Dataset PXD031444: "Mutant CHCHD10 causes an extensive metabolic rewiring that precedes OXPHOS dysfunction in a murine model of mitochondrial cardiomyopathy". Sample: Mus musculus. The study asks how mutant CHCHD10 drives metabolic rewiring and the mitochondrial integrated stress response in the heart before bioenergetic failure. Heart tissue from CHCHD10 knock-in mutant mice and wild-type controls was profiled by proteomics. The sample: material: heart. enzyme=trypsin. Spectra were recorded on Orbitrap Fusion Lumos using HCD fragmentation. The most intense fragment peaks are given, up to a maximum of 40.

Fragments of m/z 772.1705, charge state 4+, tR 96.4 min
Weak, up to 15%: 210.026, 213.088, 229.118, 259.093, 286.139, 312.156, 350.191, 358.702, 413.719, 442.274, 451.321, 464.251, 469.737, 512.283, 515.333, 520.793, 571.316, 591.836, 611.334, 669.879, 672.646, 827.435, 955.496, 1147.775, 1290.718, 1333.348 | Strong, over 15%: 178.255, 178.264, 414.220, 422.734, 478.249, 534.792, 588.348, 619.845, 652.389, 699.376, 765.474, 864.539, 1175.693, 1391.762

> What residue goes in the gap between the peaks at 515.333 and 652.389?
Subtraction gives 137.056, which matches the residue mass of histidine (H) (137.059).

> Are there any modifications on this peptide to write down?
Yes. Present: a TMTpro tag on the N-terminus.

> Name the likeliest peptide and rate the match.
[TMTpro]-HEQQQLLGVEEVTDPDVVLHNLLR
Probability correct: 0.99

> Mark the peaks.
213.088	internal DP
229.118	internal VE
259.093	internal EE
286.139	internal GVE
312.156	internal PDV
350.191	b3 2+
414.220	b4 2+
442.274	b1
469.737	b5-NH3 2+
478.249	b5 2+
515.333	y4
534.792	b6 2+
571.316	b2
588.348	y10 2+
611.334	b8-NH3 2+
619.845	b8 2+
652.389	y5
699.376	b3
765.474	y6
827.435	b4
864.539	y7
955.496	b5
1175.693	y10
1290.718	y11
1391.762	y12

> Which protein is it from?
Deubiquitinating protein VCPIP1 (Vcpip1, Q8CDG3), residues 76 to 99.

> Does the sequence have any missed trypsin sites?
No, none.

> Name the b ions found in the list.
b1, b2, b3, b4, b5, b6 and b8.

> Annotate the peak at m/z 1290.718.
The ion y11 gives the peak at m/z 1290.718; it corresponds to the last 11 residues (DPDVVLHNLLR), charge 1+.